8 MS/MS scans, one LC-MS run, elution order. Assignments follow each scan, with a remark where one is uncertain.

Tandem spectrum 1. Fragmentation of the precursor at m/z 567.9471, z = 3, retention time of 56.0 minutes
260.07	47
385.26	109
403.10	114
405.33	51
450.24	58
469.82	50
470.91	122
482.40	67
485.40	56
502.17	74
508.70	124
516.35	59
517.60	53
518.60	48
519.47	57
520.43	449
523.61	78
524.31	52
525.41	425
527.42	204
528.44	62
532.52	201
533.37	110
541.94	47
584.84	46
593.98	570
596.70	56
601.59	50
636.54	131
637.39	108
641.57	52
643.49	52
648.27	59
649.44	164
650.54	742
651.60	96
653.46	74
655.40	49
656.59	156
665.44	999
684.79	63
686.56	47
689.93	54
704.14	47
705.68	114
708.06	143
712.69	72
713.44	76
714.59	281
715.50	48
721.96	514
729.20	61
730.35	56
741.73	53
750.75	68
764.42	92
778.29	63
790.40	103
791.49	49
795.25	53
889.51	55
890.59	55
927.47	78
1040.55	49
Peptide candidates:
1) [Formyl]-DMQLHREDFEIIK, probability 85%
Calculated monoisotopic mass: 1700.8192 Da
Intensity explained: 58%
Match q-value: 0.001
Peak identities:
260.07	47	y2
385.26	109	b3-H2O
403.10	114	b3
405.33	51	b6^2
450.24	58	n/a
469.82	50	b7^2
470.91	122	n/a
482.40	67	n/a
485.40	56	n/a
502.17	74	n/a
508.70	124	n/a
516.35	59	n/a
517.60	53	n/a
518.60	48	n/a
519.47	57	n/a
520.43	449	y12^3
523.61	78	n/a
524.31	52	n/a
525.41	425	y8^2
527.42	204	b8^2
528.44	62	n/a
532.52	201	n/a
533.37	110	n/a
541.94	47	n/a
584.84	46	n/a
593.98	570	y9^2
596.70	56	n/a
601.59	50	n/a
636.54	131	n/a
637.39	108	n/a
641.57	52	n/a
643.49	52	n/a
648.27	59	n/a
649.44	164	y5
650.54	742	y10^2
651.60	96	n/a
653.46	74	b5
655.40	49	n/a
656.59	156	n/a
665.44	999	b10^2
684.79	63	n/a
686.56	47	n/a
689.93	54	n/a
704.14	47	n/a
705.68	114	n/a
708.06	143	n/a
712.69	72	n/a
713.44	76	n/a
714.59	281	y11^2
715.50	48	n/a
721.96	514	b11^2
729.20	61	n/a
730.35	56	n/a
741.73	53	n/a
750.75	68	n/a
764.42	92	y6
778.29	63	n/a
790.40	103	n/a
791.49	49	n/a
795.25	53	n/a
889.51	55	n/a
890.59	55	n/a
927.47	78	n/a
1040.55	49	n/a

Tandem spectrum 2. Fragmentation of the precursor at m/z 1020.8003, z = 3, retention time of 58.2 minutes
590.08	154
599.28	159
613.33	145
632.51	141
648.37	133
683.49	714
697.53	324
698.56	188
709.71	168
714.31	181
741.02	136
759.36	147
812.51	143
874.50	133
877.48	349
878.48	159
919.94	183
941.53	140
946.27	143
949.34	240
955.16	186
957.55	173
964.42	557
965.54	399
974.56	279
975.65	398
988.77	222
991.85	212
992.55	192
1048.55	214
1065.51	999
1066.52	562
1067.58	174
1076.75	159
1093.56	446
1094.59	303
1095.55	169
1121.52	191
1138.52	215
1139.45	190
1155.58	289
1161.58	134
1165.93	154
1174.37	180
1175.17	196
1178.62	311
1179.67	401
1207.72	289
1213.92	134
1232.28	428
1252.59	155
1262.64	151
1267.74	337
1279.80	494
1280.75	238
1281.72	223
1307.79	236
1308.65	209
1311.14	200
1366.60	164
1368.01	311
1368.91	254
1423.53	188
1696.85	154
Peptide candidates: not identified

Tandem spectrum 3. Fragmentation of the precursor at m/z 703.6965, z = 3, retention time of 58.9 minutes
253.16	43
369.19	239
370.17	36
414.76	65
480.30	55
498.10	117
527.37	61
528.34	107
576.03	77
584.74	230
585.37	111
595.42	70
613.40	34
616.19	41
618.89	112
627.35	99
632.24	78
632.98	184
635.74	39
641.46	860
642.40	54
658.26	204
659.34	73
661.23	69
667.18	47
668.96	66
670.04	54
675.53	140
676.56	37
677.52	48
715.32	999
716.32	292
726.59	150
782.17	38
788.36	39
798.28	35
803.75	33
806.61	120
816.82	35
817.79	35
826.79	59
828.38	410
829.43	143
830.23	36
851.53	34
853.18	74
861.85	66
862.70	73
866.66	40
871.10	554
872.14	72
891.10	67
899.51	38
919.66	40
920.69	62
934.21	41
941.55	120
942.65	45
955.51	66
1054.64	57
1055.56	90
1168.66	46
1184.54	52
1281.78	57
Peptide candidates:
1) IRPLN[Deamidated]SDGSLNLLGC[Carbamidomethyl]EPPR, probability 75%
2) IRPLNSDGSLN[Deamidated]LLGC[Carbamidomethyl]EPPR, probability 10%
Localization is not certain.
Peak identities, taking the likeliest candidate:
253.16	43	b2-NH3
369.19	239	y3
370.17	36	y3 iso1
414.76	65	y7^2
480.30	55	b4
498.10	117	y4
527.37	61	n/a
528.34	107	n/a
576.03	77	n/a
584.74	230	b11^2 or y10^2
585.37	111	n/a
595.42	70	b5
613.40	34	n/a
616.19	41	n/a
618.89	112	n/a
627.35	99	n/a
632.24	78	n/a
632.98	184	n/a
635.74	39	n/a
641.46	860	b12^2
642.40	54	n/a
658.26	204	y5
659.34	73	y5 iso1
661.23	69	n/a
667.18	47	n/a
668.96	66	n/a
670.04	54	n/a
675.53	140	n/a
676.56	37	n/a
677.52	48	n/a
715.32	999	y6
716.32	292	y6 iso1
726.59	150	b14^2
782.17	38	n/a
788.36	39	n/a
798.28	35	n/a
803.75	33	n/a
806.61	120	b15^2
816.82	35	n/a
817.79	35	n/a
826.79	59	n/a
828.38	410	y7
829.43	143	y7 iso1
830.23	36	n/a
851.53	34	n/a
853.18	74	n/a
861.85	66	n/a
862.70	73	n/a
866.66	40	n/a
871.10	554	b16^2
872.14	72	n/a
891.10	67	n/a
899.51	38	n/a
919.66	40	b17^2
920.69	62	n/a
934.21	41	n/a
941.55	120	y8 or b9
942.65	45	n/a
955.51	66	n/a
1054.64	57	b10
1055.56	90	y9
1168.66	46	n/a
1184.54	52	n/a
1281.78	57	b12

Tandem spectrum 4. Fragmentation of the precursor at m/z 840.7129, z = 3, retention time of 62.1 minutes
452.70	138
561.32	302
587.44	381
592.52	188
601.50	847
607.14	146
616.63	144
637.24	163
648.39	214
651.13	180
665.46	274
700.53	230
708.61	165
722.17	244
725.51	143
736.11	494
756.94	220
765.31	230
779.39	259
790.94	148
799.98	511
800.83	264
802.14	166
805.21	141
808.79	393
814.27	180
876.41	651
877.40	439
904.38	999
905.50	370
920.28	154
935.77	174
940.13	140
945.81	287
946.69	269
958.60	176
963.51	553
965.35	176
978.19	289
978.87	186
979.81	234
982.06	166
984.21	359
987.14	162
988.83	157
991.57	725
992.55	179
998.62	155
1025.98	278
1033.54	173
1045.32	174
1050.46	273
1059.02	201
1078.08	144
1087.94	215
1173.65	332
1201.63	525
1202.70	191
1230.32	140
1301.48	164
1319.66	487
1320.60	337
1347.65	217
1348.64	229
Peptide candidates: no confident match

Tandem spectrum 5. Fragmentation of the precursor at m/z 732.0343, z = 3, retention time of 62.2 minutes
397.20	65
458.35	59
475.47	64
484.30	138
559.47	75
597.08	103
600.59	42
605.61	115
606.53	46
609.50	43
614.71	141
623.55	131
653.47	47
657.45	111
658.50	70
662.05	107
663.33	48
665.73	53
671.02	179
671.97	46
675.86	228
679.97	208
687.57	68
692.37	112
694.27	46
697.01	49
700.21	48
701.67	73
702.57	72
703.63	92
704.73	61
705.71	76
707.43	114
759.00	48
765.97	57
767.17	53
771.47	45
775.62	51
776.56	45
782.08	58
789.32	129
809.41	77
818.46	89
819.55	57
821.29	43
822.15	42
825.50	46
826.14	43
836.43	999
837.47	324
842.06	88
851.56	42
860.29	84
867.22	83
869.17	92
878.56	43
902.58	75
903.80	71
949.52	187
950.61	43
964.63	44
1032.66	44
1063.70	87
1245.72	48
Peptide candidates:
1) SKELTTEIDNNIE[Dehydrated]QISSYK, probability 75%
Peak identities:
397.20	65	y3
458.35	59	b4
475.47	64	n/a
484.30	138	y4
559.47	75	b5
597.08	103	n/a
600.59	42	n/a
605.61	115	n/a
606.53	46	n/a
609.50	43	n/a
614.71	141	b11-H2O^2 or b11-NH3^2
623.55	131	b11^2
653.47	47	n/a
657.45	111	n/a
658.50	70	n/a
662.05	107	n/a
663.33	48	n/a
665.73	53	n/a
671.02	179	b12-H2O^2
671.97	46	n/a
675.86	228	n/a
679.97	208	b12^2
687.57	68	n/a
692.37	112	n/a
694.27	46	n/a
697.01	49	n/a
700.21	48	n/a
701.67	73	n/a
702.57	72	n/a
703.63	92	y12^2
704.73	61	n/a
705.71	76	n/a
707.43	114	y6-H2O
759.00	48	n/a
765.97	57	n/a
767.17	53	n/a
771.47	45	b7-H2O
775.62	51	n/a
776.56	45	n/a
782.08	58	n/a
789.32	129	b7
809.41	77	n/a
818.46	89	y14^2 or y7-H2O
819.55	57	n/a
821.29	43	n/a
822.15	42	n/a
825.50	46	n/a
826.14	43	n/a
836.43	999	y7
837.47	324	y7 iso1
842.06	88	n/a
851.56	42	n/a
860.29	84	n/a
867.22	83	n/a
869.17	92	y15^2
878.56	43	n/a
902.58	75	b8
903.80	71	n/a
949.52	187	y8
950.61	43	y8 iso1
964.63	44	n/a
1032.66	44	n/a
1063.70	87	y9
1245.72	48	b11

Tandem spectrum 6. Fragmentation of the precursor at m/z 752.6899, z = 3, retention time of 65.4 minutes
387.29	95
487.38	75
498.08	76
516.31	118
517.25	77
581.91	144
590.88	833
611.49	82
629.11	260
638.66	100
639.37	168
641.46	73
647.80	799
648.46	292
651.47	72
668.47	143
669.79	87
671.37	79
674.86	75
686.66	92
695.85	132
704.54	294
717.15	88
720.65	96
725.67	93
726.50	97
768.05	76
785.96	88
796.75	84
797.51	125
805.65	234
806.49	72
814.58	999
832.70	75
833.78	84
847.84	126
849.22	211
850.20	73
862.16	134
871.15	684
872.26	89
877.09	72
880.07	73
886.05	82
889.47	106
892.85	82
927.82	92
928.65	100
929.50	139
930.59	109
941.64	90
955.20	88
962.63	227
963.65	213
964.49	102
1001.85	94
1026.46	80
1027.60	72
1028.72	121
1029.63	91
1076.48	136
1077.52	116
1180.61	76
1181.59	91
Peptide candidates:
1) SLEWIGYINPNN[Deamidated]GGTSYNQK, probability 85%
2) SLEWIGYINPN[Deamidated]NGGTSYNQK, probability 10%
Localization is not certain.
Calculated monoisotopic mass: 2255.0495 Da
Intensity explained: 46%
Peak identities, taking the likeliest candidate:
387.29	95	n/a
487.38	75	n/a
498.08	76	n/a
516.31	118	b4
517.25	77	n/a
581.91	144	n/a
590.88	833	y11^2
611.49	82	n/a
629.11	260	n/a
638.66	100	n/a
639.37	168	y5
641.46	73	n/a
647.80	799	y12^2
648.46	292	n/a
651.47	72	n/a
668.47	143	b6-H2O
669.79	87	n/a
671.37	79	n/a
674.86	75	n/a
686.66	92	n/a
695.85	132	n/a
704.54	294	y13^2
717.15	88	n/a
720.65	96	n/a
725.67	93	n/a
726.50	97	n/a
768.05	76	n/a
785.96	88	y14^2
796.75	84	n/a
797.51	125	y7
805.65	234	n/a
806.49	72	n/a
814.58	999	y15^2
832.70	75	n/a
833.78	84	n/a
847.84	126	n/a
849.22	211	n/a
850.20	73	n/a
862.16	134	n/a
871.15	684	y16^2
872.26	89	n/a
877.09	72	n/a
880.07	73	n/a
886.05	82	n/a
889.47	106	n/a
892.85	82	n/a
927.82	92	n/a
928.65	100	n/a
929.50	139	n/a
930.59	109	n/a
941.64	90	n/a
955.20	88	n/a
962.63	227	b8
963.65	213	n/a
964.49	102	n/a
1001.85	94	n/a
1026.46	80	n/a
1027.60	72	n/a
1028.72	121	y18^2
1029.63	91	n/a
1076.48	136	n/a
1077.52	116	n/a
1180.61	76	y11
1181.59	91	n/a

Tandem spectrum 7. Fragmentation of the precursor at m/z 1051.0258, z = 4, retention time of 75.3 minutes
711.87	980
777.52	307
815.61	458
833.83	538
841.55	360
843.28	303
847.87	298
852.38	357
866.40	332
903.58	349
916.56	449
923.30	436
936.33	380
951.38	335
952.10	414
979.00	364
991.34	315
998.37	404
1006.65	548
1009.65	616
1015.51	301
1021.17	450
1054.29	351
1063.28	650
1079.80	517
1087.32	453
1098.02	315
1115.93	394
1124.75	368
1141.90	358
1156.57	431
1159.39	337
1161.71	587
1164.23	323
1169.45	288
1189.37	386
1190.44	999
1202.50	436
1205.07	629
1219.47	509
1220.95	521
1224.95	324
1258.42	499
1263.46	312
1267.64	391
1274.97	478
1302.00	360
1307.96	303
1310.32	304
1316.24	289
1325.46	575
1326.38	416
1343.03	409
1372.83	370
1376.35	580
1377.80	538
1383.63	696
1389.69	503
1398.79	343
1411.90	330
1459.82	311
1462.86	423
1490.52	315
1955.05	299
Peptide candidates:
1) LQYSLDYDFQNNQLLVGIIQAAELPALDMGGTSDPYVK via the M+1 peak, probability 50%
Peak identities:
711.87	980	n/a
777.52	307	n/a
815.61	458	n/a
833.83	538	n/a
841.55	360	n/a
843.28	303	n/a
847.87	298	n/a
852.38	357	n/a
866.40	332	y8
903.58	349	n/a
916.56	449	n/a
923.30	436	y9
936.33	380	n/a
951.38	335	n/a
952.10	414	n/a
979.00	364	n/a
991.34	315	n/a
998.37	404	b8
1006.65	548	n/a
1009.65	616	n/a
1015.51	301	n/a
1021.17	450	n/a
1054.29	351	y10
1063.28	650	n/a
1079.80	517	n/a
1087.32	453	n/a
1098.02	315	n/a
1115.93	394	n/a
1124.75	368	n/a
1141.90	358	n/a
1156.57	431	n/a
1159.39	337	n/a
1161.71	587	n/a
1164.23	323	n/a
1169.45	288	y11
1189.37	386	n/a
1190.44	999	n/a
1202.50	436	n/a
1205.07	629	n/a
1219.47	509	b21^2
1220.95	521	n/a
1224.95	324	n/a
1258.42	499	n/a
1263.46	312	n/a
1267.64	391	n/a
1274.97	478	n/a
1302.00	360	n/a
1307.96	303	n/a
1310.32	304	n/a
1316.24	289	n/a
1325.46	575	n/a
1326.38	416	n/a
1343.03	409	n/a
1372.83	370	n/a
1376.35	580	n/a
1377.80	538	n/a
1383.63	696	n/a
1389.69	503	n/a
1398.79	343	n/a
1411.90	330	n/a
1459.82	311	b26^2
1462.86	423	n/a
1490.52	315	n/a
1955.05	299	b16

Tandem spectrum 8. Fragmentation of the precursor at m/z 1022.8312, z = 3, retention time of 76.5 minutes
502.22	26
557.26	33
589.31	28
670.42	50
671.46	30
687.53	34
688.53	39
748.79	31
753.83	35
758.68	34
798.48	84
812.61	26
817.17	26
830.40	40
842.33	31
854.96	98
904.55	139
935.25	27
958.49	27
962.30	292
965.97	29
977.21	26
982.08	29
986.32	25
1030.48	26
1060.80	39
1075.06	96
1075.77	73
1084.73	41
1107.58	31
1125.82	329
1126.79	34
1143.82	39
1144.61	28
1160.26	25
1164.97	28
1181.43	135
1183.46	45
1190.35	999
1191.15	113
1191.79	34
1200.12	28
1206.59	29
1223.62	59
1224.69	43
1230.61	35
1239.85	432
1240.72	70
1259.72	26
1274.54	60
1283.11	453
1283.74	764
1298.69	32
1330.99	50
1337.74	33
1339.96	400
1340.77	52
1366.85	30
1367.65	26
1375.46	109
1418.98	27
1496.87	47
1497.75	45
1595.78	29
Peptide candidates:
1) N[Deamidated]DSALSVETLLDVLVC[Carbamidomethyl]LYTEC[Carbamidomethyl]SHSALR, probability 95%
Calculated monoisotopic mass: 3065.4686 Da
Intensity explained: 64%
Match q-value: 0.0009
Peak identities:
502.22	26	b5
557.26	33	n/a
589.31	28	b6
670.42	50	n/a
671.46	30	n/a
687.53	34	n/a
688.53	39	b7
748.79	31	n/a
753.83	35	n/a
758.68	34	n/a
798.48	84	y13^2
812.61	26	n/a
817.17	26	n/a
830.40	40	y7
842.33	31	n/a
854.96	98	y14^2
904.55	139	y15^2
935.25	27	n/a
958.49	27	n/a
962.30	292	y16^2
965.97	29	n/a
977.21	26	n/a
982.08	29	n/a
986.32	25	n/a
1030.48	26	n/a
1060.80	39	n/a
1075.06	96	y18^2
1075.77	73	n/a
1084.73	41	n/a
1107.58	31	n/a
1125.82	329	y19^2
1126.79	34	n/a
1143.82	39	n/a
1144.61	28	n/a
1160.26	25	n/a
1164.97	28	n/a
1181.43	135	y20-H2O^2
1183.46	45	n/a
1190.35	999	y20^2
1191.15	113	n/a
1191.79	34	n/a
1200.12	28	n/a
1206.59	29	y10-NH3
1223.62	59	y10
1224.69	43	y10 iso1
1230.61	35	n/a
1239.85	432	y21^2
1240.72	70	n/a
1259.72	26	b12
1274.54	60	n/a
1283.11	453	y22^2
1283.74	764	n/a
1298.69	32	n/a
1330.99	50	n/a
1337.74	33	n/a
1339.96	400	y23^2
1340.77	52	n/a
1366.85	30	n/a
1367.65	26	n/a
1375.46	109	y24^2
1418.98	27	y25^2
1496.87	47	y12
1497.75	45	y12 iso1
1595.78	29	y13

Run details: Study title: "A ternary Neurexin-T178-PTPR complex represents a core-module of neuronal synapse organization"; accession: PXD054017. Organisms in this study: Mus musculus and Rattus norvegicus. The sample: material: brain membrane fraction; treatment: affinity purification with anti-XKR6; method: Orbitrap Elite, CID top10. The peptides come from proteins digested with trypsin. Fragment masses are of low resolution, good to about 0.5 m/z.